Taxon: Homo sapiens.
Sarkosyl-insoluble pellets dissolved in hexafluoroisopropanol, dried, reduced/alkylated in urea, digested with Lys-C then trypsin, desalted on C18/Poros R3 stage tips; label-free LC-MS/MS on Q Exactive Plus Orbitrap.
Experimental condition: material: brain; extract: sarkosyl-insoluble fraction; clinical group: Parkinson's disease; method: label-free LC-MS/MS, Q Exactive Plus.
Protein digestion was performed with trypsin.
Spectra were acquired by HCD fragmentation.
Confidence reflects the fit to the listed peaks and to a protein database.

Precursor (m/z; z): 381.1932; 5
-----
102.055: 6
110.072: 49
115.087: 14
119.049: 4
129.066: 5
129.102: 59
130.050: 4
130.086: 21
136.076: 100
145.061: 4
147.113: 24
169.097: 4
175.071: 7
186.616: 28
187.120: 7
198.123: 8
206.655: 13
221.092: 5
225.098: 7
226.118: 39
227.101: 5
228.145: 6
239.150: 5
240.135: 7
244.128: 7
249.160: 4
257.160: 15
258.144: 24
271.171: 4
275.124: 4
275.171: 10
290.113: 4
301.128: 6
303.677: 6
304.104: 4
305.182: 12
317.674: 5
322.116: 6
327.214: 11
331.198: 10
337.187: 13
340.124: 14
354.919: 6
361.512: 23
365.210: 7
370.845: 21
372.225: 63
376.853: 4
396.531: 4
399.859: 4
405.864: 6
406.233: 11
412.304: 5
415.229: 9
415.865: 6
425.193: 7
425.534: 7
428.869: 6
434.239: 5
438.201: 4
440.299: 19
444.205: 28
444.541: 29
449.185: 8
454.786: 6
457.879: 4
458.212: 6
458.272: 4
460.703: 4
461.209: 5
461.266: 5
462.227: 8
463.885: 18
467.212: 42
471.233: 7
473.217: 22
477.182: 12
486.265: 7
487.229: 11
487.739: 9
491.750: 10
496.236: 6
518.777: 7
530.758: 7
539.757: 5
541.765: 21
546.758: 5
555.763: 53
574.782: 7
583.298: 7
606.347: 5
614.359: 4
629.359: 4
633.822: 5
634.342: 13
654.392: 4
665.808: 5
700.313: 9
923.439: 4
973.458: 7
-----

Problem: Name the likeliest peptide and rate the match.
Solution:
1) DSHHPARTAHYGSLPQK (confident)

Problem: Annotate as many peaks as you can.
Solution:
147.113 → y1
275.171 → y2
372.225 → y3
186.616 → y3(2+)
629.359 → y6
340.124 → b3
477.182 → b4
973.458 → b9
487.229 → b9(2+)
555.763 → b10(2+)
370.845 → b10(3+)
425.193 → b11(3+)
665.808 → b12(2+)
444.205 → b12(3+)
473.217 → b13(3+)
129.102 → y1-H2O
130.086 → y1-NH3
257.160 → y2-H2O
258.144 → y2-NH3
491.750 → y9-H2O(2+)
322.116 → b3-H2O
546.758 → b10-H2O(2+)
700.313 → b13-H2O(2+)
175.071 → a2
449.185 → a4
145.061 → internal GS
169.097 → internal PA
198.123 → internal PQ-CO
221.092 → internal YG
225.098 → internal SH
226.118 → internal PQ
228.145 → internal AR
275.124 → internal HH
301.128 → internal HY
634.342 → internal PARTAH
110.072 → imm(H)
136.076 → imm(Y)
187.120 → y3(2+) isotope
444.541 → b12(3+) isotope

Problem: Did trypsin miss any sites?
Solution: Yes; the enzyme missed 1, after R7.

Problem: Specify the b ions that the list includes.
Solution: b3, b4, b9, b10, b11, b12 and b13.

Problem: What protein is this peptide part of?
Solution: Myelin basic protein (MBP, P02686), residues 193 to 209.